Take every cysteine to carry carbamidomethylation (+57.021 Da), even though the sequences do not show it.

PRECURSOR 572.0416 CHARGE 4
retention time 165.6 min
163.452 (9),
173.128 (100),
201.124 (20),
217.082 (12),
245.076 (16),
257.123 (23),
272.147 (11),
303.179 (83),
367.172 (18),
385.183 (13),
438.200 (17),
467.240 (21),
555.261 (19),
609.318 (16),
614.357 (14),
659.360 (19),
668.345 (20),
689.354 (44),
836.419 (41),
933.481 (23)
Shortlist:
1. QGAQPPNEFVALDHLLHDQR: probable
Mods: none | Calculated mass: 2284.1349 Da | Precursor error: +1.1 ppm | Matched intensity: 39% | Bond coverage: 6 of 19 | Protein match: Xaa-Pro aminopeptidase (pepP, Q9HTW6) | Location: 154-173 | Measured neutral mass: 2284.137 Da | Order not fixed by the main ion series: Q1-A3, P5-V10, A11-L15, H17-D18, Q19-R20
Fragment annotation:
- b3, 257.123
- y2, 303.179
- b4-18, 367.172
- b4, 385.183
- int(PPNE), 438.200
- y4, 555.261
- y10(2+), 609.318
- y5, 668.345

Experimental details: This sample is of Pseudomonas aeruginosa PAO1 origin. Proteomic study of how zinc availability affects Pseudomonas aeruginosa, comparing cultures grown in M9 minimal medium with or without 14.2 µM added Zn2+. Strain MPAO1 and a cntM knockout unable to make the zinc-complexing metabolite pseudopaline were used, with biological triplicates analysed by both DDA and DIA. Sample conditions: material: cells; medium: M9 minimal medium; time: 16 h (mid-log phase). The enzyme used for digestion was trypsin. Instrument for these spectra: Q Exactive.